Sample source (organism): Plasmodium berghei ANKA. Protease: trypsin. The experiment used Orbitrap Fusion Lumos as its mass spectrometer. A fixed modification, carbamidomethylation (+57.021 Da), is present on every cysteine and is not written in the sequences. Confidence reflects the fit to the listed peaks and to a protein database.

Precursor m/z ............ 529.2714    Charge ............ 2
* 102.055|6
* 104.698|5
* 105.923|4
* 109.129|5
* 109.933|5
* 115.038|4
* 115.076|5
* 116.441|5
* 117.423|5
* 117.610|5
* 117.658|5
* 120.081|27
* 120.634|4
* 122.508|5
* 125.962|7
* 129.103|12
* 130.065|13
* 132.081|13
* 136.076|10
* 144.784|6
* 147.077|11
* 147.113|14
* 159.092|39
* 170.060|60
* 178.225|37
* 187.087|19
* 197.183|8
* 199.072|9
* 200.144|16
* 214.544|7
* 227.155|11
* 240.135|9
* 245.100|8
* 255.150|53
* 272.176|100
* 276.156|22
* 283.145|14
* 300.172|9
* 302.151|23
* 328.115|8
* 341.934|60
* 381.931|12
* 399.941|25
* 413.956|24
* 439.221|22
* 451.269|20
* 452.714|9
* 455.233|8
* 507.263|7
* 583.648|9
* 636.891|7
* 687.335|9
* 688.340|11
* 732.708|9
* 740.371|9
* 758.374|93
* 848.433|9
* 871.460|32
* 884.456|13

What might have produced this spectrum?
WIATFYEK
Confidence in the match: high

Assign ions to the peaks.
102.055 [imm E] | 120.081 [imm F] | 129.103 [y1-18] | 136.076 [imm Y] | 147.113 [y1] | 159.092 [imm W] | 272.176 [a2] | 276.156 [y2] | 300.172 [b2] | 439.221 [y3] | 687.335 [y5] | 740.371 [y6-18] | 758.374 [y6] | 871.460 [y7]